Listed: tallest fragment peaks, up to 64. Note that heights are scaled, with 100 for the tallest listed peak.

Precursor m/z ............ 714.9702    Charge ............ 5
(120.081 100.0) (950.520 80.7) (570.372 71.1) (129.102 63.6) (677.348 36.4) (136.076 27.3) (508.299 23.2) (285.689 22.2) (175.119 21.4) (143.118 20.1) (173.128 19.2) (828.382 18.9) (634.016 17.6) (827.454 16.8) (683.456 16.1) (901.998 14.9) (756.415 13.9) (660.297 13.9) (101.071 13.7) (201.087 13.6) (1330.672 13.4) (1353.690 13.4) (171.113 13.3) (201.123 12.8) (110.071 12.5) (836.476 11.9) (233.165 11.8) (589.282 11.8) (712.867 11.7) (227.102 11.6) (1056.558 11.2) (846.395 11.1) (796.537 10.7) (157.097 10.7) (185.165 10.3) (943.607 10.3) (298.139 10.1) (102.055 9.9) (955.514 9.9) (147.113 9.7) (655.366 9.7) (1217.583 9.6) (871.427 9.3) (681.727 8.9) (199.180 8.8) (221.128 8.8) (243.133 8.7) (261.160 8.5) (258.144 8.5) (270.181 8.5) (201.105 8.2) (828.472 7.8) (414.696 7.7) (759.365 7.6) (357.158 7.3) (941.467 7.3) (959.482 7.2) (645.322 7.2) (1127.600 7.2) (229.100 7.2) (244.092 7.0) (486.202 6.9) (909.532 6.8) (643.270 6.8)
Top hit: GVTFLLRLEGEDQFLEVAEAPEATQATFPVHR (confidence 0.90)
PTMs: none; Mass error: -0.2 ppm; Explained intensity: 39%; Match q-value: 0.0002; Order not shown by the fragments: G1-V2, F4-E19, P21-E22, P29-H31
Marked peaks:
| m/z | ion |
|---|---|
| 101.071 | Q immonium |
| 102.055 | E immonium |
| 110.071 | H immonium |
| 120.081 | F immonium |
| 129.102 | a2 |
| 157.097 | b2 |
| 175.119 | y1 |
| 258.144 | b3 |
| 298.139 | int. EAP |
| 508.299 | y4 |
| 655.366 | y5 |
| 677.348 | y12++ |
| 712.867 | y13++ |
| 756.415 | y6 |
| 827.454 | y7 |
| 955.514 | y8 |
| 1056.558 | y9 |
| 1127.600 | y10 |
| 1353.690 | y12 |

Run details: Proteolytic enzyme: trypsin. For these measurements the instrument was Q Exactive HF-X.